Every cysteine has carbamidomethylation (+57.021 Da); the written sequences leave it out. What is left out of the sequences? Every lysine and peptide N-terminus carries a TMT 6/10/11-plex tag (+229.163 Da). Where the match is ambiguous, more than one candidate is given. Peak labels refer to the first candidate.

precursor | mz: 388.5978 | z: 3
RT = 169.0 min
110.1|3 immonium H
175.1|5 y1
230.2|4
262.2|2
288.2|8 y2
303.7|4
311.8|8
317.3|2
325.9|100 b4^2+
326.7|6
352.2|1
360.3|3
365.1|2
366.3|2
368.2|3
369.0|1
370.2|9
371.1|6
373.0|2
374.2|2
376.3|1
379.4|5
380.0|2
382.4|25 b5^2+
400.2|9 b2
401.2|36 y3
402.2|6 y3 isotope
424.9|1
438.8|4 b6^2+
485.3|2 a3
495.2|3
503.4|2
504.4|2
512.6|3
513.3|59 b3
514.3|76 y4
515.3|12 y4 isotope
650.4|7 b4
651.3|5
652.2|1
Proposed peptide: GLLHLLLR, probability 99%
Modified residues: only the fixed ones
Chemical formula: C52[13C]4H99N14[15N]O11
Calculated monoisotopic mass: 1162.7753 Da
Error: -3.2 ppm
Explained intensity: 81%
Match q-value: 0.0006
Precursor neutral mass: 1162.772 Da
Termini: one end was not made by the enzyme
Residues the ladder does not order: G1-L2

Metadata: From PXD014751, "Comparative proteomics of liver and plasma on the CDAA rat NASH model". The sample derives from Rattus norvegicus. Liver homogenised, or plasma depleted of six abundant proteins; SDS denaturation, TCEP/iodoacetamide, acetone precipitation, trypsin/LysC digest, TMT labelling, high-pH reversed-phase fractionation into 8 fractions; nanoLC C18 75 cm, Orbitrap Fusion Lumos SPS-MS3. Recorded for this sample: strain: Han Wistar (RjHan:WI); time: 12 weeks on diet; diet: CDAA and CSAA animals mixed in one TMT plex. The proteins had been digested by trypsin. Data were collected with CID fragmentation on Orbitrap Fusion Lumos. Expect fragment mass errors of up to 0.5 m/z.